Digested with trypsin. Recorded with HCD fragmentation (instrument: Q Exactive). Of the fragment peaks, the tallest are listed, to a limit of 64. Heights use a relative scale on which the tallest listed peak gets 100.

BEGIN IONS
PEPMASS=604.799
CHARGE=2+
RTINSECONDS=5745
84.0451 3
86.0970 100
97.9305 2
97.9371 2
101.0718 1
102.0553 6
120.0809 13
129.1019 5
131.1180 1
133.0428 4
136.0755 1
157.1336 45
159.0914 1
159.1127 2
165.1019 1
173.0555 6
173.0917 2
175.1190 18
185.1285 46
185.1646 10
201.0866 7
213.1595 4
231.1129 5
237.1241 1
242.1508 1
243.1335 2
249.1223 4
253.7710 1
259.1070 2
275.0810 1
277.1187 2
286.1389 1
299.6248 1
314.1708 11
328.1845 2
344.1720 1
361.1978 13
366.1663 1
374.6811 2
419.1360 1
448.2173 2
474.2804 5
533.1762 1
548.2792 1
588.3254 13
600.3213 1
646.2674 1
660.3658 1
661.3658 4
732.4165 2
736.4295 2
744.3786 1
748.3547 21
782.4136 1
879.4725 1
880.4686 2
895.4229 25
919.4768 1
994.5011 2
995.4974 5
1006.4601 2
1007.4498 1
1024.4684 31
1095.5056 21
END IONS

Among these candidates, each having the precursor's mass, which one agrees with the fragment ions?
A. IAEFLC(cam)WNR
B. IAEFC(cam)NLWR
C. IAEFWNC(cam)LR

Choice B (IAEFC(cam)NLWR). b and y ions matched in the spectrum: 9 for A, 12 for B and 9 for C.

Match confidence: high, 99%
Fragment ions:
175.1190  y1
361.1978  y2
474.2804  y3
588.3254  y4
748.3547  y5
374.6811  y5++
895.4229  y6
448.2173  y6++
1024.4684  y7
1095.5056  y8
185.1285  b2
314.1708  b3
344.1720  y2-NH3
366.1663  y5-NH3++
1006.4601  y7-H2O
157.1336  a2
173.0917  internal-AE-CO
201.0866  internal-AE
249.1223  internal-EF-CO
259.1070  internal-EF-H2O
275.0810  internal-C(cam)N
277.1187  internal-EF
84.0451  immonium E-H2O
86.0970  immonium L/I
102.0553  immonium E
120.0809  immonium F
133.0428  immonium C(cam)
159.0914  immonium W